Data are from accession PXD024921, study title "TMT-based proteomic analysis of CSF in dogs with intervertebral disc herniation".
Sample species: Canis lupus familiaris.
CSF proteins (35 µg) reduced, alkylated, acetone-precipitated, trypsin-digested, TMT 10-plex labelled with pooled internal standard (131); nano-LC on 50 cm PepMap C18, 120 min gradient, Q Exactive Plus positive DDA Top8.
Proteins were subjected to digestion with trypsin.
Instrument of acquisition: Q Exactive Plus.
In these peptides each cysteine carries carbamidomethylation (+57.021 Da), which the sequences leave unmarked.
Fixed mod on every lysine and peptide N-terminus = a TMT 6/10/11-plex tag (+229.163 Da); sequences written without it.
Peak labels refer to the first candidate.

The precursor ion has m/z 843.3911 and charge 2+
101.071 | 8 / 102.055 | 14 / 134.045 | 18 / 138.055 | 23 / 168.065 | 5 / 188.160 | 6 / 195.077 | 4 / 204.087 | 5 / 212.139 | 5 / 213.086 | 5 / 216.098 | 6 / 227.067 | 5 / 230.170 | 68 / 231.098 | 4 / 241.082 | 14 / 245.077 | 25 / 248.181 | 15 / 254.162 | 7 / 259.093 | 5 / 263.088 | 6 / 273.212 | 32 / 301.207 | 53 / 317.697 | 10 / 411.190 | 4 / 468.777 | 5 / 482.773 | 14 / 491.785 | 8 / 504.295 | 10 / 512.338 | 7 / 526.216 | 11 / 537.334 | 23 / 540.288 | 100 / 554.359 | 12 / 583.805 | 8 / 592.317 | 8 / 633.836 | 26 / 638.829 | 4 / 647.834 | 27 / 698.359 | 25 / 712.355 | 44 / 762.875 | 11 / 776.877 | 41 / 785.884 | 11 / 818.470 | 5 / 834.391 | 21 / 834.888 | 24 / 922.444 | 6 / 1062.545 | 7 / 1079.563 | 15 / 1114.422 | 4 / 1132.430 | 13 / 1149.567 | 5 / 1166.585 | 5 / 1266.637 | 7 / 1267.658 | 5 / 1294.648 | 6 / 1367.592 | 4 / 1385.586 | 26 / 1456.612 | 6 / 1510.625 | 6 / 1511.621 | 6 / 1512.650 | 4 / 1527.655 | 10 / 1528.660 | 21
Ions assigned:
134.045 → y1 +D
263.088 → y2 +E
1132.430 → y10
1385.586 → y12 +PR
301.207 → b1 +A
554.359 → b3 +PR
482.773 → b7++
1079.563 → b8 +D
540.288 → b8++
583.805 → b9++ +S
647.834 → b10++ +Q
712.355 → b11++ +E
776.877 → b12++ +E
245.077 → y2-H2O
1114.422 → y10-H2O
537.334 → b3-NH3
818.470 → b6-NH3
1062.545 → b8-NH3
1149.567 → b9-NH3
638.829 → b10-H2O++
273.212 → a1
834.391 → parent-H2O++
834.888 → parent-NH3++
216.098 → internal SQ
231.098 → internal EE-CO
241.082 → internal EE-H2O
254.162 → internal PR
259.093 → internal EE
411.190 → internal PPSE
526.216 → internal PPSED
101.071 → Imm-Q
102.055 → Imm-E
230.170 → cleaved tag
Top candidate: APRPPSEDSQEED
Certainty: confident, 99%
Mods: only the fixed ones | Error: -4.0 ppm | Matched intensity: 70% | Bond coverage: 8 of 12 | Neutral mass: 1684.768 Da | Termini: one end was not made by the enzyme | Stretches of unproven order: P2-R3, P4-E7